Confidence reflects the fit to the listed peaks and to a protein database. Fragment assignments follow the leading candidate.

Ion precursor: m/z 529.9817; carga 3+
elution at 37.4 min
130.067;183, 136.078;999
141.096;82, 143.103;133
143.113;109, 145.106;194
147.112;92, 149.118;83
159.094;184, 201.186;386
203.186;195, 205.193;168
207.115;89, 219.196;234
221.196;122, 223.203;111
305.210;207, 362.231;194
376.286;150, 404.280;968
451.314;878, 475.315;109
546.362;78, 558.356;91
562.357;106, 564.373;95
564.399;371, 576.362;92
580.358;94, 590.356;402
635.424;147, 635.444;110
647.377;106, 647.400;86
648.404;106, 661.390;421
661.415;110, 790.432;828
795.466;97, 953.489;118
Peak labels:
136.078,Imm-Y
404.280,b1
451.314,y1
790.432,b4
661.390,b3
590.356,b2
564.399,y2
305.210,cleaved tag
159.094,Imm-W
376.286,a1
953.489,b5
635.444,y3
562.357,a2
Peptide candidates:
* [+304.2054]-VWAEYALK[+304.2054]: 0.99
Formula: C62[13C]14H118N16[15N]2O18
Calculated monoisotopic mass: 1586.9282 Da
Mass error: -3.1 ppm
Bond coverage: 7 of 7
Organism: Felis catus
Observed mass: 1586.923 Da

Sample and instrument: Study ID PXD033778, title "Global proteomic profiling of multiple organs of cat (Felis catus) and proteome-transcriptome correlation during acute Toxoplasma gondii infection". The sample was taken from Felis catus. Sample details: time: 7 days post-infection. Digestion protease: trypsin. The data come from TripleTOF 5600.